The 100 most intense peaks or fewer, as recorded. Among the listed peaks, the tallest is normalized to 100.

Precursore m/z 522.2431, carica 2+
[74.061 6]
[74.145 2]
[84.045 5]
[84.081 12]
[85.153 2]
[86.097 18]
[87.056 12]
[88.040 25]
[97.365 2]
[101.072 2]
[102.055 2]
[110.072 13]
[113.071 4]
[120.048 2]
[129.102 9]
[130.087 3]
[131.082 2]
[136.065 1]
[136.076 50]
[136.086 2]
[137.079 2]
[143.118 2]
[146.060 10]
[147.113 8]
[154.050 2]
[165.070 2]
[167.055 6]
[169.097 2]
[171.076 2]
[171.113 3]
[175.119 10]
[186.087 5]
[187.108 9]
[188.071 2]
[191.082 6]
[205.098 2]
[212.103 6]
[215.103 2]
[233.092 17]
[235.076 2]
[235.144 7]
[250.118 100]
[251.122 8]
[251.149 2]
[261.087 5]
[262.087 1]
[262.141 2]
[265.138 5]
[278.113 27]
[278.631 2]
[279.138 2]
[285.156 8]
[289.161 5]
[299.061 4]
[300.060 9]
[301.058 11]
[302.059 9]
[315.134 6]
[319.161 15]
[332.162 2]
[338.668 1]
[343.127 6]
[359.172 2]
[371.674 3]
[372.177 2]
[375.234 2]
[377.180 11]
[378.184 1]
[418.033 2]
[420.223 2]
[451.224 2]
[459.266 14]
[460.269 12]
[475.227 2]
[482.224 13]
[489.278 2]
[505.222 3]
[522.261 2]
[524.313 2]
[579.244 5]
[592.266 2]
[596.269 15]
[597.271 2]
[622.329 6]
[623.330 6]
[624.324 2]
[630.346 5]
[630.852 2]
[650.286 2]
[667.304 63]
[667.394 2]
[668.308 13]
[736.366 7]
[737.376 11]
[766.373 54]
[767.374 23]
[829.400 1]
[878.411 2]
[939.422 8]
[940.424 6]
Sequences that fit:
1. NYVANYGDK | 99%
PTMs: none
Calculated mass: 1042.4720 Da
Precursor mass error: -0.3 ppm
Backbone bonds with an ion: 7 of 8
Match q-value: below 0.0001
Organism: Paracoccus denitrificans
Neutral mass: 1042.472 Da
Interpreted peaks: 84.08 (imm K-NH3), 87.06 (a1), 88.04 (imm D), 129.10 (y1-H2O), 130.09 (y1-NH3), 136.08 (imm Y), 137.08 (imm Y isotope), 143.12 (VA-CO internal), 147.11 (y1), 171.11 (VA internal), 186.09 (AN internal), 250.12 (a2), 251.12 (a2 isotope), 261.09 (b2-NH3), 262.14 (y2), 278.11 (b2), 285.16 (VAN internal), 319.16 (y3), 359.17 (b3-H2O), 377.18 (b3), 378.18 (b3 isotope), 482.22 (y4), 579.24 (y5-NH3), 596.27 (y5), 597.27 (y5 isotope), 650.29 (y6-NH3), 667.30 (y6), 668.31 (y6 isotope), 766.37 (y7), 767.37 (y7 isotope)

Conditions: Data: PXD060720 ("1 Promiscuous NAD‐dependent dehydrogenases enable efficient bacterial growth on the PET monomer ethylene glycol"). The sample was obtained from Paracoccus denitrificans SD1. Sample details: material: cells. The protease here was trypsin. Spectra from Orbitrap Exploris 480, fragmentation method HCD.